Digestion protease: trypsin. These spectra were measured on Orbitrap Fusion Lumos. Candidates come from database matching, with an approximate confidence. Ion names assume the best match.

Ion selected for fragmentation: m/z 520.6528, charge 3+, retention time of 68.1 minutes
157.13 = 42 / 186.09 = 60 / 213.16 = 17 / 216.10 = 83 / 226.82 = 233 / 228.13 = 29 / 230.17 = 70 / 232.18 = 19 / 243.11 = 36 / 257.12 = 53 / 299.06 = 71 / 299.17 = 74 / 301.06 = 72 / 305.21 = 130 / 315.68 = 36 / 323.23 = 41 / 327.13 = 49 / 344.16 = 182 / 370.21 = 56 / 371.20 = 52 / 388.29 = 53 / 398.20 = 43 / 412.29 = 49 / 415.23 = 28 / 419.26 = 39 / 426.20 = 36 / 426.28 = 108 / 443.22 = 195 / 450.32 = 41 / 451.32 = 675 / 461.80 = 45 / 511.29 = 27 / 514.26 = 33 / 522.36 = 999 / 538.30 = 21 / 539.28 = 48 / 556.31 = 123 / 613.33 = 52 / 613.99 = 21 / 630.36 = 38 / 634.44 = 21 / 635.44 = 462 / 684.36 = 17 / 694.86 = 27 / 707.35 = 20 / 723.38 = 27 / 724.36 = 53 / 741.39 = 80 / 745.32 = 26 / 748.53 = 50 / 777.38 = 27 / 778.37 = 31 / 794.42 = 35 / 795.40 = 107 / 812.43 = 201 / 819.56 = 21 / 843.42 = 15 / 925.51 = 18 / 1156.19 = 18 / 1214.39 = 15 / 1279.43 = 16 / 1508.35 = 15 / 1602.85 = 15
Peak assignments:
mz,ion
451.32,y(1) +K(tmtpro)
522.36,y(2) +A
635.44,y(3) +L
748.53,y(4) +L
819.56,y(5) +A
216.10,b(2) +TN
344.16,b(3) +Q
443.22,b(4) +V
556.31,b(5) +L
613.33,b(6) +G
741.39,b(7) +Q
812.43,b(8) +A
925.51,b(9) +L
327.13,b(3)-NH3
426.20,b(4)-NH3
538.30,b(5)-H2O
539.28,b(5)-NH3
723.38,b(7)-H2O
724.36,b(7)-NH3
794.42,b(8)-H2O
795.40,b(8)-NH3
415.23,a(4)
186.09,int. GQ
213.16,int. VL
228.13,int. QV
243.11,int. NQ
257.12,int. GQA
299.17,int. LGQ
370.21,int. LGQA
305.21,intact tag
Rank 1: TNQVLGQALLAK(tmtpro), probability 99%
Chemical formula: C63[13C]7H123N17[15N]2O20; Precursor mass error: -0.1 ppm; Cleavages seen: 10 of 11; Measured neutral mass: 1558.937 Da; Order taken from the database: T1-N2